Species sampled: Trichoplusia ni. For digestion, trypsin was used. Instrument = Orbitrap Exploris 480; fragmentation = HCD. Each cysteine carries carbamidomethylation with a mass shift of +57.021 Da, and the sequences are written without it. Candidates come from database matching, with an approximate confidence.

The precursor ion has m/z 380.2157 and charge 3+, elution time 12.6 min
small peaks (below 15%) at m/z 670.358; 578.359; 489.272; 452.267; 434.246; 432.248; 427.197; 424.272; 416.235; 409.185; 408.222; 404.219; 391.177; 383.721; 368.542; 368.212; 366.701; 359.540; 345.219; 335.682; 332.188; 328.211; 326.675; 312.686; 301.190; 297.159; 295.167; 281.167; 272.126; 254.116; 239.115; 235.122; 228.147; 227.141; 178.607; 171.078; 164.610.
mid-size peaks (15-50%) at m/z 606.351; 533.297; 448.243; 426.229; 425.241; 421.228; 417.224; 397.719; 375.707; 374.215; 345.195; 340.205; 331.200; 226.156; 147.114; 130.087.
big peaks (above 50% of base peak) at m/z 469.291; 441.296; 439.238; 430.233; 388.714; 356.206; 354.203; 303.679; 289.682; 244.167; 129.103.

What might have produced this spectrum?
  RAQIHTSTPK, 99%

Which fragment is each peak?
129.103 -> y1-H2O, 130.087 -> y1-NH3, 147.114 -> y1, 178.607 -> b3^2+, 226.156 -> y2-H2O, 227.141 -> y2-NH3, 228.147 -> b2, 239.115 -> int. HT, 244.167 -> y2, 295.167 -> b5-NH3^2+, 303.679 -> b5^2+, 326.675 -> y6-H2O^2+, 328.211 -> a3, 335.682 -> y6^2+, 345.195 -> b6-H2O^2+, 345.219 -> y3, 354.203 -> b6^2+, 356.206 -> b3, 374.215 -> precursor-H2O^3+, 388.714 -> b7-H2O^2+, 397.719 -> b7^2+, 427.197 -> int. HTST, 432.248 -> y4, 439.238 -> b8-H2O^2+, 441.296 -> a4, 448.243 -> b8^2+, 452.267 -> b4-NH3, 469.291 -> b4, 533.297 -> y5, 578.359 -> a5, 606.351 -> b5, 670.358 -> y6

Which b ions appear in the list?
b2, b3, b4, b5, b6, b7 and b8.

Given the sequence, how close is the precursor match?
The error is -0.2 ppm, given a calculated m/z of 380.2158.